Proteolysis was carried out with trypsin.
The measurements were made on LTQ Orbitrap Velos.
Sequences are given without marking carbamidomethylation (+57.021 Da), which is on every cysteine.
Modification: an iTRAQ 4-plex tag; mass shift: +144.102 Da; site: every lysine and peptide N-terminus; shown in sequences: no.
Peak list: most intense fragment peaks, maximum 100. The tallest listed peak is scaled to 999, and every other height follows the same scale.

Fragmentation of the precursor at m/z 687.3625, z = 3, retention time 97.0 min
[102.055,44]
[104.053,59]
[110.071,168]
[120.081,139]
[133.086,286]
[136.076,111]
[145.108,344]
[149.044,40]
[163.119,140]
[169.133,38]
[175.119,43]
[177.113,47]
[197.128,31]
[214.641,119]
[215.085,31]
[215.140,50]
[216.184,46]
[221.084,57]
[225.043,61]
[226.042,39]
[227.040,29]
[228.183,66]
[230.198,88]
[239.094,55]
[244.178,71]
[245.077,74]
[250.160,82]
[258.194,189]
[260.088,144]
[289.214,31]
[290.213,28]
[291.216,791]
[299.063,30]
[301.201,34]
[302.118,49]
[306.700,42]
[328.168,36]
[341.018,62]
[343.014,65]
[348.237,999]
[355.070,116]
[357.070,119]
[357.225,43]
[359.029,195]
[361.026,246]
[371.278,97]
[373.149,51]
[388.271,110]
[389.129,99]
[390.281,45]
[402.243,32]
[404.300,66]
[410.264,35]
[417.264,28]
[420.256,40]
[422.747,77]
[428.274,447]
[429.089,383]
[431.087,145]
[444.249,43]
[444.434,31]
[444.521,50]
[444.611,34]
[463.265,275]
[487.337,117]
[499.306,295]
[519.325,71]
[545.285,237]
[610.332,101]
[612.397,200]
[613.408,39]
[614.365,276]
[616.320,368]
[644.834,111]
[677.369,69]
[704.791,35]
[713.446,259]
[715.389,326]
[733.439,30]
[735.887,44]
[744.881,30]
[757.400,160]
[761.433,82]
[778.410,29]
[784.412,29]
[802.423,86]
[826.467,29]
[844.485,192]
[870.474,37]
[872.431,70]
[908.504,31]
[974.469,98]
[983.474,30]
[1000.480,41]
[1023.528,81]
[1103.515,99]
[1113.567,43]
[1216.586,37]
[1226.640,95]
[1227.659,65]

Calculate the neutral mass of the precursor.
Multiplying (m/z − 1.00728) by 3 gives a neutral mass of 2059.066 Da.

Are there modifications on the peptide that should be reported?
Nope.

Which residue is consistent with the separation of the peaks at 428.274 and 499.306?
Subtraction gives 71.032, which matches the residue mass of alanine (A) (71.037).

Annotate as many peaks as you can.
291.22 y1 | 428.27 y2 | 214.64 y2++ | 499.31 y3 | 250.16 y3++ | 612.40 y4 | 306.70 y4++ | 713.45 y5 | 357.23 y5++ | 844.49 y6 | 422.75 y6++ | 244.18 b1 | 545.29 b3 | 616.32 b4 | 715.39 b5 | 802.42 b6 | 974.47 b8 | 1103.52 b9 | 1216.59 b10 | 410.26 y2-H2O | 826.47 y6-H2O | 784.41 b6-H2O | 216.18 a1 | 260.09 int SGD | 373.15 int WDA | 389.13 int SGDE | 102.06 imm E | 104.05 imm M | 110.07 imm H | 145.11 tag ion | 215.14 y2++ M+1 | 613.41 y4 M+1

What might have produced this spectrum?
* VWDAVSGDELMTLAHK [99%]

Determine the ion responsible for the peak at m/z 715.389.
The peak at m/z 715.389 is assigned to b5, which represents the first 5 residues (VWDAV), charge 1+.

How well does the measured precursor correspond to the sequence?
+0.2 ppm, based on a calculated m/z of 687.3623.